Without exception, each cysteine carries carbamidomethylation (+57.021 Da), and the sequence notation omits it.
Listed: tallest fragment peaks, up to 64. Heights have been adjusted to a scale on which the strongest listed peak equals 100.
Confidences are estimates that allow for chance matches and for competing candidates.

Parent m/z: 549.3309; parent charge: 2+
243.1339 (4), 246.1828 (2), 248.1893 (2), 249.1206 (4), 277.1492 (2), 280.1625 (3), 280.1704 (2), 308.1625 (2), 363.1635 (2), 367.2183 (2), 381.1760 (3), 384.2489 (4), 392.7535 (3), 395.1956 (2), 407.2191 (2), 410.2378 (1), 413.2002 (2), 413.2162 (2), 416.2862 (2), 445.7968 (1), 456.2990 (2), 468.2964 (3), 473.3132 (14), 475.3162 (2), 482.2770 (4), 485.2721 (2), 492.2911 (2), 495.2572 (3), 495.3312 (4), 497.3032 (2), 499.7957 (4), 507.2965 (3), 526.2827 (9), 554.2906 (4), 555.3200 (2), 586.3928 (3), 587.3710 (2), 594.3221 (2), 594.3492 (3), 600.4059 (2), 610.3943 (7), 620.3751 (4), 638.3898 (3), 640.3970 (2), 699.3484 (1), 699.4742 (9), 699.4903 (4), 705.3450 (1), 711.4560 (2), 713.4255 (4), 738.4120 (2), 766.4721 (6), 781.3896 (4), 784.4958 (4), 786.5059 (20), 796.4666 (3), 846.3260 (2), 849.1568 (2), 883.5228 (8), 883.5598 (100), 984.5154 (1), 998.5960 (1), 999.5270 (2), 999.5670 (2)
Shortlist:
1. VDPSLLGGLKV [secure]
Bonds covered: 8 of 10 | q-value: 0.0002 | Protein match: ATP synthase subunit delta (atpH, B8H5I3) | Residues: 149-159 | Taxon: Caulobacter vibrioides | Measured neutral mass: 1096.647 Da | Order not fixed by the main ion series: G8-L9, K10-V11
Identified fragments:
243.1339 4 none
246.1828 2 y2
248.1893 2 none
249.1206 4 none
277.1492 2 none
280.1625 3 none
280.1704 2 none
308.1625 2 none
363.1635 2 none
367.2183 2 none
381.1760 3 b4-H2O
384.2489 4 none
392.7535 3 none
395.1956 2 none
407.2191 2 none
410.2378 1 none
413.2002 2 int(DPSL)
413.2162 2 none
416.2862 2 y4
445.7968 1 none
456.2990 2 none
468.2964 3 none
473.3132 14 y5
475.3162 2 none
482.2770 4 b10-NH3²⁺
485.2721 2 none
492.2911 2 none
495.2572 3 none
495.3312 4 none
497.3032 2 none
499.7957 4 y10²⁺
507.2965 3 none
526.2827 9 none
554.2906 4 none
555.3200 2 none
586.3928 3 y6
587.3710 2 none
594.3221 2 none
594.3492 3 none
600.4059 2 none
610.3943 7 none
620.3751 4 none
638.3898 3 none
640.3970 2 none
699.3484 1 none
699.4742 9 y7
699.4903 4 none
705.3450 1 none
711.4560 2 none
713.4255 4 none
738.4120 2 none
766.4721 6 none
781.3896 4 none
784.4958 4 none
786.5059 20 y8
796.4666 3 none
846.3260 2 none
849.1568 2 none
883.5228 8 none
883.5598 100 y9
984.5154 1 none
998.5960 1 y10
999.5270 2 none
999.5670 2 none

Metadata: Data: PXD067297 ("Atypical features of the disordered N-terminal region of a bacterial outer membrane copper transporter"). The sample comes from Caulobacter vibrioides NA1000. Cleaved with trypsin. Acquisition instrument: timsTOF Pro.